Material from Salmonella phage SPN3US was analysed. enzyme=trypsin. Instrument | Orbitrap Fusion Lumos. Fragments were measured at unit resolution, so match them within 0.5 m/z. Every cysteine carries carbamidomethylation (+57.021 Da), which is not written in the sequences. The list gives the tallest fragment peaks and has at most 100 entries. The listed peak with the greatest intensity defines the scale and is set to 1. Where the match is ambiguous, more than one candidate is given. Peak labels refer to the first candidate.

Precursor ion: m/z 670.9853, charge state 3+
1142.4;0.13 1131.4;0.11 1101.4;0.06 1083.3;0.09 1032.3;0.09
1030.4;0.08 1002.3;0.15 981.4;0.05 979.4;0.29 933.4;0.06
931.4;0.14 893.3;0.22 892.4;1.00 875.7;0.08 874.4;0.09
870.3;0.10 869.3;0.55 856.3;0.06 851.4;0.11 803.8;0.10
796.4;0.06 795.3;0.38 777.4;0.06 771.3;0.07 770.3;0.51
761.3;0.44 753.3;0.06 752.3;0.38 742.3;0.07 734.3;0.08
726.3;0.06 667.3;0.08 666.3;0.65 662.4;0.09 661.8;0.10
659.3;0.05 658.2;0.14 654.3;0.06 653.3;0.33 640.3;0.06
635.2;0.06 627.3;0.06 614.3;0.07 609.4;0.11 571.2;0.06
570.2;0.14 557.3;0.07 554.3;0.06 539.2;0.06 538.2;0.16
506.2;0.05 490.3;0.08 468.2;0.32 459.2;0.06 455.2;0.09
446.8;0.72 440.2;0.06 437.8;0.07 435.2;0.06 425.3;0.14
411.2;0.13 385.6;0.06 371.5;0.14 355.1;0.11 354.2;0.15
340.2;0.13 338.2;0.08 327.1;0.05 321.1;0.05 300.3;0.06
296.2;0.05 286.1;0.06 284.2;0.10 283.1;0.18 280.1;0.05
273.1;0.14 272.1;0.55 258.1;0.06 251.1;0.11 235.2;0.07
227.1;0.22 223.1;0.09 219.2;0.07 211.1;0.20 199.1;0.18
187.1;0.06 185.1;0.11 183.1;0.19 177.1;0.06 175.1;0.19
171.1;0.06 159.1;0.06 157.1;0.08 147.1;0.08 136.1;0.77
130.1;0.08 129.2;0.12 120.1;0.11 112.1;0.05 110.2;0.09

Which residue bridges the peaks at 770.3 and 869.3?
The gap comes to 99.0. The residue that fits is valine (V), residue mass 99.1.

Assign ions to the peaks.
892.4,y8
136.1,Imm-Y
446.8,y8^2
666.3,y6
869.3,b8
770.3,b7
795.3,y7
752.3,b7-H2O
653.3,b6-H2O
979.4,y9
893.3,y8 iso1
175.1,y1
538.2,y4
354.2,b3
570.2,b5
425.3,y3
1142.4,y10
851.4,b8-H2O
870.3,b8 iso1
661.8,y12-H2O^2
874.4,y8-H2O
455.2,b4
1032.3,b9
667.3,y6 iso1
157.1,y1-H2O
490.3,y9^2
338.2,y2
771.3,b7 iso1
777.4,y7-H2O
796.4,y7 iso1
654.3,b6-H2O iso1
385.6,b7^2
753.3,b7-H2O iso1
435.2,b8^2
539.2,y4 iso1
571.2,b5 iso1
321.1,y2-NH3

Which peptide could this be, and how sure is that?
SEHTDTVVYSPEGALSYR (prob. 99%)